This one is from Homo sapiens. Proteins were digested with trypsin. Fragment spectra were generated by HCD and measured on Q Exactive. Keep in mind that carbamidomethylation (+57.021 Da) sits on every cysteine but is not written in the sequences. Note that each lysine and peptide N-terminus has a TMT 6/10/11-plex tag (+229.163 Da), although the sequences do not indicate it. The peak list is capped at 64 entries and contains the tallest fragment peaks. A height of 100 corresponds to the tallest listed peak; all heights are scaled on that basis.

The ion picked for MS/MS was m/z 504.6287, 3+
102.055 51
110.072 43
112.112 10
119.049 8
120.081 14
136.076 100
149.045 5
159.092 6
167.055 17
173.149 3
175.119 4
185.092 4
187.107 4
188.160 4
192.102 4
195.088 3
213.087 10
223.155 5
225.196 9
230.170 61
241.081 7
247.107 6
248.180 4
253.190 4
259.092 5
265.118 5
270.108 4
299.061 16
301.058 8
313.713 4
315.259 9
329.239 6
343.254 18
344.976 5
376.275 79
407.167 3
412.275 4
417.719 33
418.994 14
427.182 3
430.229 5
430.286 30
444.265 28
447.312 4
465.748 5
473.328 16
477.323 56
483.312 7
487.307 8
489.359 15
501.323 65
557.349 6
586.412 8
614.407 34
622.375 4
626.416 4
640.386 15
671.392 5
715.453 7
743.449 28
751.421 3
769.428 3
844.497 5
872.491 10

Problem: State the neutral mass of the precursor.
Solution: In daltons, 1510.864, from (m/z − 1.00728) × 3.

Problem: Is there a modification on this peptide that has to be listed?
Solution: No modification to report.

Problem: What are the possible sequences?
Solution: LSALEEYTK
Confidence: 99%

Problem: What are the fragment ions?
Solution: imm E = 102.055; imm Y = 136.076; cleaved tag = 230.170; int EE-H2O = 241.081; int YT-H2O = 247.107; int EE = 259.092; int YT = 265.118; a_1 = 315.259; b_1 = 343.254; y_1 = 376.275; b_2-H2O = 412.275; b_2 = 430.286; a_3 = 473.328; y_2 = 477.323; b_3-H2O = 483.312; b_3 = 501.323; a_4 = 586.412; b_4 = 614.407; y_3-H2O = 622.375; y_3 = 640.386; a_5 = 715.453; b_5 = 743.449; y_4-H2O = 751.421; y_4 = 769.428; a_6 = 844.497; b_6 = 872.491